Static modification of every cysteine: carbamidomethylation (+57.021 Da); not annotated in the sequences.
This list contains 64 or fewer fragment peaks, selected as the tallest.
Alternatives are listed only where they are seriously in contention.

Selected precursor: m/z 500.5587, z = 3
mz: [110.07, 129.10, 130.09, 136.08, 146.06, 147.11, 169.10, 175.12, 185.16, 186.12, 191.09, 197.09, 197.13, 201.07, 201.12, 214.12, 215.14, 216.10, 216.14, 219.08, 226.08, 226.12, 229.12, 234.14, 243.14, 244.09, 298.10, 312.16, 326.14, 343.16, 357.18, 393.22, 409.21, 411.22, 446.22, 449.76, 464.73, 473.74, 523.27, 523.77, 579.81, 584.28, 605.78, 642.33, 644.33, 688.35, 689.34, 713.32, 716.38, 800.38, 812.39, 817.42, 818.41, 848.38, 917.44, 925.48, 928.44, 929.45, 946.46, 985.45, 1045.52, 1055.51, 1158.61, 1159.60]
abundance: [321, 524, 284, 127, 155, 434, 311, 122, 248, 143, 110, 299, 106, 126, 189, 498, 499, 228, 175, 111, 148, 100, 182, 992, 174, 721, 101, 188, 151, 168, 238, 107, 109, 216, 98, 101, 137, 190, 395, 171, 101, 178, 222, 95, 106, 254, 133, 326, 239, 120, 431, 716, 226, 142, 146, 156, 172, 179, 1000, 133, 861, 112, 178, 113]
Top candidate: MSAPQHCPEDISK, 0.99
Modified residues: only the fixed ones
Elemental formula: C61H98N18O22S2
Calculated mass: 1498.6544 Da
Precursor mass error: -0.1 ppm
Intensity explained: 24%
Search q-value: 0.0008
Neutral mass: 1498.654 Da
Identified fragments: 147.11 (y1); 234.14 (y2); 688.35 (y6); 848.38 (y7); 985.45 (y8); 605.78 (y10^2+); 219.08 (b2); 129.10 (y1-H2O); 130.09 (y1-NH3); 216.14 (y2-H2O); 201.07 (b2-H2O); 191.09 (a2); 110.07 (immonium H)
Probable second peptide in the scan: VNEIVETNRPDSK, 3+, precursor 500.93. Ions: 214.12 (b2); 343.16 (b3); 446.22 (y4); 817.42 (y7); 946.46 (y8); 1045.52 (y9); 1158.61 (y10)

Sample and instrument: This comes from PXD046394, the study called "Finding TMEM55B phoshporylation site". Taxonomy: Homo sapiens. GFP-Trap immunoprecipitation from U2OS lysates, SDS-PAGE, and excision of gel bands. Proteins were reduced with TCEP, alkylated with chloroacetamide and digested with chymotrypsin. Analysed by nanoLC on an Orbitrap Fusion Lumos; phosphosites scored with Mascot/ptmRS. Experimental condition: strain: U2OS; material: cells; genotype: TMEM55B wild type-GFP expression (adenovirus); treatment: sodium arsenite; dose: 300 µM; time: 2 h; extract: GFP pull-down, gel band, chymotrypsin digest. Instrument: Orbitrap Fusion Lumos (fragmentation by HCD).